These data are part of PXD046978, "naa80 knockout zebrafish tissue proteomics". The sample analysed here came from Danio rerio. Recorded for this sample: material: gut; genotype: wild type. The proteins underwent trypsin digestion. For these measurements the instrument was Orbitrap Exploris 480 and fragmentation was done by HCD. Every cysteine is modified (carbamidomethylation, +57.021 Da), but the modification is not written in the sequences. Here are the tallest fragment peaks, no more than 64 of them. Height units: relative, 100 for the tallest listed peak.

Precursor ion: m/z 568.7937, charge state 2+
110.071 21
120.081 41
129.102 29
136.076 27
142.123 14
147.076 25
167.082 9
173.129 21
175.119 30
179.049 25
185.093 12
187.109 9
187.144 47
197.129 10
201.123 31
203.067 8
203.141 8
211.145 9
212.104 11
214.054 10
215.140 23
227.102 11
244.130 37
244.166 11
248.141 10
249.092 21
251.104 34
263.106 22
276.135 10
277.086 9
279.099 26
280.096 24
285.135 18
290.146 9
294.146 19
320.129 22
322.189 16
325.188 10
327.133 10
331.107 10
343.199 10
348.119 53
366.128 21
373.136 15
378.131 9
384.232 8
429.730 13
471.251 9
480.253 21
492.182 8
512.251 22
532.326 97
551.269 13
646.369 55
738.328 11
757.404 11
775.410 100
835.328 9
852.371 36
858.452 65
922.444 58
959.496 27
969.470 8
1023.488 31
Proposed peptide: ITM[Oxidation]ENPLFR, very strong, 99%
Modified residues: oxidation on M3 | Monoisotopic mass: 1135.5696 Da | Error: +2.9 ppm | Intensity explained: 46% | Backbone bonds with an ion: 7 of 8 | Protein match: Uncharacterized protein ces2b (ces2b, A0A8M9PZ17) | Protein's organism: Danio rerio | Precursor neutral mass: 1135.573 Da | Stretches of unproven order: P6-L7
Peaks accounted for: 120.081 -> immonium F, 175.119 -> y1, 187.144 -> a2, 197.129 -> b2-H2O, 215.140 -> b2, 322.189 -> y2, 325.188 -> int NPL, 378.131 -> int TM[Oxidation]E, 480.253 -> y8-CH4SO^2+, 512.251 -> y8^2+, 532.326 -> y4, 646.369 -> y5, 757.404 -> y6-H2O, 775.410 -> y6, 858.452 -> y7-CH4SO, 922.444 -> y7, 959.496 -> y8-CH4SO, 1023.488 -> y8